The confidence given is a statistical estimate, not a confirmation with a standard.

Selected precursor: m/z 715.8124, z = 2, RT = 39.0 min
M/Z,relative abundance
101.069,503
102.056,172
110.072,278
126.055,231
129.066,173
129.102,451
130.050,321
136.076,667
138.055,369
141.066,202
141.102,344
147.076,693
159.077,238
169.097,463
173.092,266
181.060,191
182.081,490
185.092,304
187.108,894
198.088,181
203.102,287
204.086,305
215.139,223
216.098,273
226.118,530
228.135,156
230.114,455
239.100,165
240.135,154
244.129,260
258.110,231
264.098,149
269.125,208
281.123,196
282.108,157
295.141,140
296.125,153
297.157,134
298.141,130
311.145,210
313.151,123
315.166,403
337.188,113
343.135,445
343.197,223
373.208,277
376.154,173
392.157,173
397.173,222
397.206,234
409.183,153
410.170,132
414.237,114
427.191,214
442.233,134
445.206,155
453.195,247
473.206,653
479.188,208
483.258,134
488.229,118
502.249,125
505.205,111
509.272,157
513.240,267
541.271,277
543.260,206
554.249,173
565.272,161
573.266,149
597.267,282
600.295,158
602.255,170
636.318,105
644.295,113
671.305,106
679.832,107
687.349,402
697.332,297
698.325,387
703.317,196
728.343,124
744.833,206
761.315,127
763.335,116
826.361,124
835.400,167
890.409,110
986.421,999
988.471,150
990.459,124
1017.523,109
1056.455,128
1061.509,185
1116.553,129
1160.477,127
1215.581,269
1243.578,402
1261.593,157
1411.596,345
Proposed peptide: GTQSAPQGYGSTGGY
Conf.: 99%
Modifications: none | Formula: C60H87N17O24 | Calculated monoisotopic mass: 1429.6110 Da | Precursor mass error: -0.5 ppm | Share of listed intensity explained: 16% | Cleavages seen: 8 of 14 | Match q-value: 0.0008
Assignments: imm. Y = 136.076 | b(2)-H2O+ = 141.066 | b(2)+ = 159.077 | y(1)+ = 182.081 | y(2)+ = 239.100 | b(3)-H2O+ = 269.125 | y(3)+ = 296.125 | y(4)+ = 397.173 | b(5)-H2O+ = 427.191 | b(5)+ = 445.206 | y(8)+ = 761.315 | b(9)+ = 890.409 | y(10)+ = 986.421

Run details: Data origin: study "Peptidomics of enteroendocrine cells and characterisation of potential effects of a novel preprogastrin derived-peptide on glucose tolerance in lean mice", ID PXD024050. Biological source: Mus musculus. No protease step here; the peptides were measured undigested. The measurements were made on Q Exactive.